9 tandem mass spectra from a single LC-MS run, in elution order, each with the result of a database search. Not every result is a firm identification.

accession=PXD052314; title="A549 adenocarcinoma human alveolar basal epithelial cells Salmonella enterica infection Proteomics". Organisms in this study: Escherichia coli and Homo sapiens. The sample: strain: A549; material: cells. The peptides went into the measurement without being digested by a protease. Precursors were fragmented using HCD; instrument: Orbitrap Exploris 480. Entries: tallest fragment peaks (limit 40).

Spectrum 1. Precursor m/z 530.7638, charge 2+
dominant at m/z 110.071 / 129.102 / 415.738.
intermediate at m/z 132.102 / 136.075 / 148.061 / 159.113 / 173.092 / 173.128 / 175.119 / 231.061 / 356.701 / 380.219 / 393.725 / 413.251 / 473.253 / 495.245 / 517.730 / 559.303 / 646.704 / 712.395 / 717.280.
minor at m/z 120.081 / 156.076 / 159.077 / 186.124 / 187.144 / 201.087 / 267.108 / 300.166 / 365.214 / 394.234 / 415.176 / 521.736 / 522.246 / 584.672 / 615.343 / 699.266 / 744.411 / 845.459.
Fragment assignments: none made
Hits: unassigned

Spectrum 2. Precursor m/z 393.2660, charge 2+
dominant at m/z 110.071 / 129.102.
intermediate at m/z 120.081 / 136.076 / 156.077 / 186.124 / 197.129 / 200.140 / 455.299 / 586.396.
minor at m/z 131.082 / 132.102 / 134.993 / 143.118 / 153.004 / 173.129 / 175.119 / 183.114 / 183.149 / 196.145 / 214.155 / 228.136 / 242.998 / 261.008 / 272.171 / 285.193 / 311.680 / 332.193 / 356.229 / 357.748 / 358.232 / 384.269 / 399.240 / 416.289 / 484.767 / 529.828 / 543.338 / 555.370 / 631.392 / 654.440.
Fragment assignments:
y1 132.102
b2-NH3 183.114
b2 200.140
y6-NH3²⁺ 285.193
y7²⁺ 357.748
prec-H2O²⁺ 384.269
y4 416.289
b6 555.370
y6 586.396
b7 654.440
Hits:
  AKAVGKVI 0.40
  AKAVGKVL 0.40

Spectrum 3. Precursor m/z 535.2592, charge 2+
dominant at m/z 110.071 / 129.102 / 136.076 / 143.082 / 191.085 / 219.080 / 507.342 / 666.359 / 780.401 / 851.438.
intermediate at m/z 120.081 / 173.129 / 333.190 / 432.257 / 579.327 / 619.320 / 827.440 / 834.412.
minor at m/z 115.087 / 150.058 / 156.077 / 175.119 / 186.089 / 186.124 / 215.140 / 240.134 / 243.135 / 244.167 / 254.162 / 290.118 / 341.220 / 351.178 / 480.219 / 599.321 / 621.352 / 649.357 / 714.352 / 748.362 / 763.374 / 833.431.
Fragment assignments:
immonium F 120.081
y1 175.119
int. AN 186.089
a2 191.085
b2 219.080
b3 290.118
y3 333.190
y4 432.257
y5 579.327
y6 666.359
y7-NH3 763.374
y7 780.401
y8-H2O 833.431
y8-NH3 834.412
y8 851.438
Hits:
  SMANSFVGTR 0.99
Monoisotopic mass: 1068.5022 Da

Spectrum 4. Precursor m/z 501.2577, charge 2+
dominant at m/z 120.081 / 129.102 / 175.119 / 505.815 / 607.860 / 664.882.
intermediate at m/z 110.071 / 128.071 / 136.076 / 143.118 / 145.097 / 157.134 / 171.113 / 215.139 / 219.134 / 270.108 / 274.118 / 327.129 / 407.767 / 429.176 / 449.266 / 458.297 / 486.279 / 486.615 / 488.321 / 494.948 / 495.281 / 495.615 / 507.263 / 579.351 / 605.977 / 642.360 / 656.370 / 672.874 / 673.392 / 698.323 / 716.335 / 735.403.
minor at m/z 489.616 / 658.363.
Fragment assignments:
y2 215.139
b6-H2O 698.323
b6 716.335
Hits:
  KNMDQVAPV 0.45

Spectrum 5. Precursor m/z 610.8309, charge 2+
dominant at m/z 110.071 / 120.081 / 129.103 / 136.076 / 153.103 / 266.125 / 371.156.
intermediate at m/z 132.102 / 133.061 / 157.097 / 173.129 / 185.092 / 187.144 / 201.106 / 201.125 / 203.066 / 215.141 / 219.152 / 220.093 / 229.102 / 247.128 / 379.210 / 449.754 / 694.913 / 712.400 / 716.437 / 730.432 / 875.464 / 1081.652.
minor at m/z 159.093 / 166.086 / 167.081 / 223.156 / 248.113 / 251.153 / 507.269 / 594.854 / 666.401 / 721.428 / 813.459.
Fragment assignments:
y1 132.102
immonium Y 136.076
y2 247.128
b6 712.400
b7 875.464
Hits:
  KNLQLDYVDL 0.85
Monoisotopic mass: 1219.6449 Da

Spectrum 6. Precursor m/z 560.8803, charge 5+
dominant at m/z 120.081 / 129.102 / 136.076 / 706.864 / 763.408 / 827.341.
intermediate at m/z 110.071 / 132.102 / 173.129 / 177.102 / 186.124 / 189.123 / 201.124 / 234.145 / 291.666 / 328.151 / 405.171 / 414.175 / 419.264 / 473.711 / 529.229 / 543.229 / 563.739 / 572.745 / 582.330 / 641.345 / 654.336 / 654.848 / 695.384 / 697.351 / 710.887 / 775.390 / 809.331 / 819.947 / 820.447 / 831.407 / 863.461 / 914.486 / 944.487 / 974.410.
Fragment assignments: none made
Hits: no peptide assigned

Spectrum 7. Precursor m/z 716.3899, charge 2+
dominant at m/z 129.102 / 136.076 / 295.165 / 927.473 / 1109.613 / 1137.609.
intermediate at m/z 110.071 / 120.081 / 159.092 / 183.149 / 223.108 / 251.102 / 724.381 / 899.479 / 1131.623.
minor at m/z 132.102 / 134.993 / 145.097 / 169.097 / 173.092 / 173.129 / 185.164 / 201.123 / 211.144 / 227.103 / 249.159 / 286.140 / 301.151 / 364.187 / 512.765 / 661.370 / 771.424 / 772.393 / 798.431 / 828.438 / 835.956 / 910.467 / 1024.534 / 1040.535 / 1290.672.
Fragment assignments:
y1 132.102
immonium Y 136.076
a2 145.097
b2 173.092
int. PI-CO 183.149
int. PI 211.144
int. EP 227.103
y2 295.165
b3 301.151
b9²⁺ 512.765
int. PRLMEP 724.381
b7 798.431
a8 899.479
b8 927.473
b9 1024.534
a10 1109.613
y9 1131.623
b10 1137.609
Hits:
  TAQPRLMEPIYL 0.95
Monoisotopic mass: 1430.7592 Da
Protein match: Elongation factor 2 (EEF2, P13639)
Protein's organism: Homo sapiens

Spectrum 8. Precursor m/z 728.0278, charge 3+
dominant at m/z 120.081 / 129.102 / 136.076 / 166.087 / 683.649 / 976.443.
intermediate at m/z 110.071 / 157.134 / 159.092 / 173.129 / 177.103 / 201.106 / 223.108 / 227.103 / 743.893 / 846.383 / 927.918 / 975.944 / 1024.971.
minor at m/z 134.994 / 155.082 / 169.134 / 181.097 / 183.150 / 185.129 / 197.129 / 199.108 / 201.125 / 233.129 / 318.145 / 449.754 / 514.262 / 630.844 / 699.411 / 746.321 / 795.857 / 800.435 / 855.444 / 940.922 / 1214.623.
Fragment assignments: none made
Hits: no reliable match

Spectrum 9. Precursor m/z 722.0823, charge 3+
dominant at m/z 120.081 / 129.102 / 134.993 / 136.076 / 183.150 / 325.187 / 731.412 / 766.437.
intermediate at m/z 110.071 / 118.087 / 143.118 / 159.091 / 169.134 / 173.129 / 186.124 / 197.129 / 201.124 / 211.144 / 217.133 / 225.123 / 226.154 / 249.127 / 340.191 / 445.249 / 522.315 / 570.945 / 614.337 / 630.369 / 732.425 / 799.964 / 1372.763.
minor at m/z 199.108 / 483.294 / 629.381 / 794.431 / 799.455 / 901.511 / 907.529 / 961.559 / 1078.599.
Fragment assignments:
y1 118.087
immonium F 120.081
b2-H2O 225.123
y2 249.127
int. PLN 325.187
b3 340.191
y4 445.249
y6 630.369
y7 731.412
y15²⁺ 799.455
y15²⁺ 13C 799.964
y9 901.511
y18²⁺ 961.559
y13 1372.763
Hits:
  [Acetyl]-SLPLNPKPFLNGLTGKPVMV 0.90
Monoisotopic mass: 2163.2126 Da
Protein match: Small nuclear ribonucleoprotein F (SNRPF, P62306)
Protein's organism: Homo sapiens